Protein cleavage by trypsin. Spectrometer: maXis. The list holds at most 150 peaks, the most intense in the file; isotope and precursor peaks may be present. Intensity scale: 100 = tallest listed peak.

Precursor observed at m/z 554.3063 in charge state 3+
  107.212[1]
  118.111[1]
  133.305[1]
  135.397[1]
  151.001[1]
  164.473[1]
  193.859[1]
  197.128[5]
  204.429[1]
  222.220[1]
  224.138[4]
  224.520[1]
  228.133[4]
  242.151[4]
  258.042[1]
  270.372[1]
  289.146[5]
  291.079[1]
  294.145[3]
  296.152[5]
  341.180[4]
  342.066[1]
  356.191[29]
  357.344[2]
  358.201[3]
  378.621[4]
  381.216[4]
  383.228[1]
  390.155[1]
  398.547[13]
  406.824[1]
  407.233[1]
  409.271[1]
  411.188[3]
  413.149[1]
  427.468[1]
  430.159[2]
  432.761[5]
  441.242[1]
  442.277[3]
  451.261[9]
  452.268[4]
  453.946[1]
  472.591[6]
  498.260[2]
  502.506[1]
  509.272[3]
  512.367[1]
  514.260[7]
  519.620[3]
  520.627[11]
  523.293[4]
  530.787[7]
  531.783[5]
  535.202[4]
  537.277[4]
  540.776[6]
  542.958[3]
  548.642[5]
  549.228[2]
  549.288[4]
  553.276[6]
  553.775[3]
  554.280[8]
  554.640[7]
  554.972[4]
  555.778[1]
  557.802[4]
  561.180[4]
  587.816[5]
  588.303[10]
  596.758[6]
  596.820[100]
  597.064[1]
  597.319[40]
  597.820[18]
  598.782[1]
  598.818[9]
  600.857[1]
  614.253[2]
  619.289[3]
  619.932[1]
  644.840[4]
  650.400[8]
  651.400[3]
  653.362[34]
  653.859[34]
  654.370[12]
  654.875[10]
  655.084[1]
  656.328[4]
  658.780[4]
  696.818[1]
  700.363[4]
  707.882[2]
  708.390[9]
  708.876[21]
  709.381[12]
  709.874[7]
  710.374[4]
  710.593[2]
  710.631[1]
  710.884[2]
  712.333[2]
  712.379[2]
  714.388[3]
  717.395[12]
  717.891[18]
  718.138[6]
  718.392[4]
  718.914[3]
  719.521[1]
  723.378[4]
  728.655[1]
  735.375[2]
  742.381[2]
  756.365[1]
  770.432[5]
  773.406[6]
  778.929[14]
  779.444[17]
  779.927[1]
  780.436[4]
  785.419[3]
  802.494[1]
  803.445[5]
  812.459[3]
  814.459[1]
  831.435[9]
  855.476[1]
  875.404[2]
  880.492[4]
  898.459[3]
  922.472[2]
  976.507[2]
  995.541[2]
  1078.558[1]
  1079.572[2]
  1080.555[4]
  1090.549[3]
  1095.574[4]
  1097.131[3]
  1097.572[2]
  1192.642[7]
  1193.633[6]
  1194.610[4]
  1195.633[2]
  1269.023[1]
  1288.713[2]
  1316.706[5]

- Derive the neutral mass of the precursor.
  Neutral mass: 1659.897 Da; formula: (m/z − 1.00728) × 3.

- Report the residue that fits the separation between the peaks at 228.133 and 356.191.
  The match is glutamine (Q): gap 128.058, residue mass 128.059.

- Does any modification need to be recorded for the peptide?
  No, nothing to report.

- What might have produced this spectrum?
  NIQLPTNTEKAYLR [secure]

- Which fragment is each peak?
  228.133 b2 | 242.151 internal-IQ | 356.191 b3 | 381.216 y6-H2O²⁺ | 451.261 y3 | 452.268 y3+i | 587.816 y10-H2O²⁺ | 588.303 y10-NH3²⁺ | 596.820 y10²⁺ | 597.319 y10²⁺+i | 597.820 y10²⁺+2i | 644.840 y11-NH3²⁺ | 650.400 y5 | 651.400 y5+i | 653.362 y11²⁺ | 653.859 y11²⁺+i | 708.390 y12-H2O²⁺ | 708.876 y12-NH3²⁺ | 709.381 y12-NH3²⁺+i | 717.395 y12²⁺ | 717.891 y12²⁺+i | 718.392 y12²⁺+2i | 735.375 b13-NH3²⁺ | 779.444 y6 | 880.492 y7 | 976.507 y8-H2O | 1078.558 y9-NH3 | 1095.574 y9 | 1192.642 y10 | 1288.713 y11-NH3

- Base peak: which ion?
  The signal at m/z 596.820 corresponds to y10²⁺, namely the last 10 residues (PTNTEKAYLR), charge 2+.

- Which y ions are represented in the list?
  y3, y5, y6, y7, y9, y10, y11 and y12.

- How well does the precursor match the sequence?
  The mass error is +1.6 ppm, as the calculated m/z is 554.3054.